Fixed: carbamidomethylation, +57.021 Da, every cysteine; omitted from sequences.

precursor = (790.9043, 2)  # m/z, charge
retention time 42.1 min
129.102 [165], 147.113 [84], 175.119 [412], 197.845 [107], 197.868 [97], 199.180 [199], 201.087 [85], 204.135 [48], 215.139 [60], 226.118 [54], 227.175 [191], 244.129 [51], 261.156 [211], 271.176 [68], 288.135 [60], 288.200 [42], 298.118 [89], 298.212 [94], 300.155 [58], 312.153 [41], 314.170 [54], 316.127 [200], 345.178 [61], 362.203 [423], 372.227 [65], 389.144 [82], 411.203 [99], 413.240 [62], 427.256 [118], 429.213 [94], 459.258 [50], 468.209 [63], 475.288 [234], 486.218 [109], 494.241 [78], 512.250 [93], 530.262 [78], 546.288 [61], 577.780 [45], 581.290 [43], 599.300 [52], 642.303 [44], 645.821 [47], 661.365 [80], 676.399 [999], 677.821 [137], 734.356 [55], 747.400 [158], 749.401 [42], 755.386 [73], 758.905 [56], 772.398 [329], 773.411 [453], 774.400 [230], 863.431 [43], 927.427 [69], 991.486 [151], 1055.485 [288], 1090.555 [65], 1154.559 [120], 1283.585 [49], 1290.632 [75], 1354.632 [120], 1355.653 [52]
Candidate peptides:
#1 IIAEVGATSMKEM[Oxidation]GK (60%)
#2 IIAEVGATSM[Oxidation]KEMGK (35%)
The doubt is over which residue is modified.
Protein: YqeY family protein (PBR_2748, D8DZ35); Location: 108-122
Fragment ions (top candidate):
129.102 y1-18
147.113 y1
199.180 a2
204.135 y2
227.175 b2
298.212 b3
300.155 AEV internal
314.170 IAE internal
413.240 IAEV internal
427.256 b4
577.780 y11^2+
642.303 y12^2+
645.821 y13-64^2+
677.821 y13^2+
734.356 y14^2+
758.905 precursor-64^2+
863.431 y8-64
927.427 y8
991.486 y10-64
1055.485 y10
1090.555 y11-64
1154.559 y11
1283.585 y12
1290.632 y13-64
1354.632 y13

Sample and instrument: Organism: Segatella baroniae B14. Recorded for this sample: strain: B14; material: cells; medium: M2-B. For digestion, trypsin was used. Data were collected with HCD fragmentation on Q Exactive HF.